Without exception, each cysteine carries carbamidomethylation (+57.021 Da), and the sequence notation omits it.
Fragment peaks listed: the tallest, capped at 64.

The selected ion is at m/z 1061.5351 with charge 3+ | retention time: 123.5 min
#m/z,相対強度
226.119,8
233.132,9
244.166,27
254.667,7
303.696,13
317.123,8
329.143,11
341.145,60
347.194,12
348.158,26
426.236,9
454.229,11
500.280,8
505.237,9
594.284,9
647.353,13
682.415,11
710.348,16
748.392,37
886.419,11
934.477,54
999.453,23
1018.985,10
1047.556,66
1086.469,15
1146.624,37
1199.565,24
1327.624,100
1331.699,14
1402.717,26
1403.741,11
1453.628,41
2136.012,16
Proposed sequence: AEQLYEGAHSIQPQDIANAVLWTFQQPK
Estimated probability: 90%
Modified residues: none | Monoisotopic mass: 3181.5833 Da | Mass error: +0.1 ppm | Explained intensity: 77% | Cleavages seen: 14 of 27 | Organism: Streptococcus mutans
Annotation: b(12) (1327.624), y(8) (1047.556), internal-PQD (341.145), y(7) (934.477), y(9) (1146.624), y(6) (748.392), y(2) (244.166), y(12) (1402.717), b(11) (1199.565), b(9) (999.453), b(20) (2136.012), b(10) (1086.469), y(11) (1331.699), y(5) (647.353), internal-PQDI (454.229), b(3) (329.143), b(19)++ (1018.985), internal-TFQQ (505.237), internal-SIQP (426.236), y(4) (500.280), internal-QP (226.119)

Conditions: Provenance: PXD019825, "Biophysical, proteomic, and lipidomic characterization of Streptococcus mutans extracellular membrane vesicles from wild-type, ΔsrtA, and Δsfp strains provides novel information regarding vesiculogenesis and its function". Organism of origin: Streptococcus mutans serotype C. Experimental condition: material: cytoplasmic membrane; medium: Terleckyj defined medium; genotype: sfp deletion. The proteins had been digested by trypsin. Tandem mass spectra were obtained on Q Exactive HF.